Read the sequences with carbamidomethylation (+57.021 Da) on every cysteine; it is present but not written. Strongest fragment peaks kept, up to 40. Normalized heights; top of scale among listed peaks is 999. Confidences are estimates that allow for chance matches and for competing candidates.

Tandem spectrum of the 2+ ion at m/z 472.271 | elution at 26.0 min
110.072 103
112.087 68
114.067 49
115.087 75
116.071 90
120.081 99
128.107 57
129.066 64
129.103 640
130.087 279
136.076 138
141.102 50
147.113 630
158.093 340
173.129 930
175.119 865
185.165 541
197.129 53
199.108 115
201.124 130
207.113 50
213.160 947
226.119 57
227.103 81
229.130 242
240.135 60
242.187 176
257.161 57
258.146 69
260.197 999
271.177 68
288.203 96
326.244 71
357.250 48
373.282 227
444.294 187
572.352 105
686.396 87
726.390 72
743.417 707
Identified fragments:
m/z 175.119: y1
m/z 288.203: y2
m/z 444.294: y4
m/z 572.352: y5
m/z 686.396: y6
m/z 743.417: y7
m/z 201.124: b2
m/z 258.146: b3
m/z 158.093: y1-NH3
m/z 271.177: y2-NH3
m/z 726.390: y7-NH3
m/z 240.135: b3-H2O
m/z 173.129: a2
m/z 112.087: immonium R-NH3
Rank 1: SLGNQGVIR
Match probability: 0.99
Elemental formula: C39H70N14O13
Calculated monoisotopic mass: 942.5247 Da
Explained intensity: 39%
Measured neutral mass: 942.527 Da
Stretches of unproven order: S1-L2, G6-V7

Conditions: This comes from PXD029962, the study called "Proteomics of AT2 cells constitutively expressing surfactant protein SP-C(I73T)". Taxon: Mus musculus. For digestion, trypsin was used. Recorded with HCD fragmentation (instrument: Q Exactive HF).